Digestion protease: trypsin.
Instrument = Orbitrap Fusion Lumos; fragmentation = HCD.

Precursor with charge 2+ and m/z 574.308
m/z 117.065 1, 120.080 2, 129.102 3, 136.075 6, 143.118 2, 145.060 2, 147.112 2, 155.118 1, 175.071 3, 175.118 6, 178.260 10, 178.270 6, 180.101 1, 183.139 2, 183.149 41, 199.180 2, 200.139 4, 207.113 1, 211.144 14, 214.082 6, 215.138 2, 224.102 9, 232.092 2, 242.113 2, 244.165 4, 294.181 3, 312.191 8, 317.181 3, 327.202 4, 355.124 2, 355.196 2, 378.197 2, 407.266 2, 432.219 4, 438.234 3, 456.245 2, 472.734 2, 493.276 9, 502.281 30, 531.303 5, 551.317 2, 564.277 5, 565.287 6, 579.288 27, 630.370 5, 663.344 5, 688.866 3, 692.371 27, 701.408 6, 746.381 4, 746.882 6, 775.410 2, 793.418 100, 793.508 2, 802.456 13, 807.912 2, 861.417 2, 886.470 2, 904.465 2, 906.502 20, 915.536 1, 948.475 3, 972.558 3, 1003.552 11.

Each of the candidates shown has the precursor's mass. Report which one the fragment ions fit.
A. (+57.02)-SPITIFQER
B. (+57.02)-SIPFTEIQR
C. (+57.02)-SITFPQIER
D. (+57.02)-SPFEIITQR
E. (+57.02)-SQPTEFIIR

A = (+57.02)-SPITIFQER.

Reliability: 90%
Interpreted peaks:
- 793.418: y6
- 183.149: internal PI-CO
- 502.281: y8^2
- 579.288: y4
- 692.371: y5
- 906.502: y7
- 211.144: internal PI
- 1003.552: y8
- 224.102: b2-H2O
- 493.276: y8-H2O^2
- 312.191: internal PIT
- 175.118: y1
- 327.202: a3
- 432.219: y3
- 438.234: b4-H2O
- 294.181: internal PIT-H2O
- 456.245: b4
- 355.196: b3
- 775.410: y6-H2O
- 120.080: imm F
- 242.113: b2
- 551.317: b5-H2O
- 215.138: internal IT
- 145.060: b1
- 117.065: a1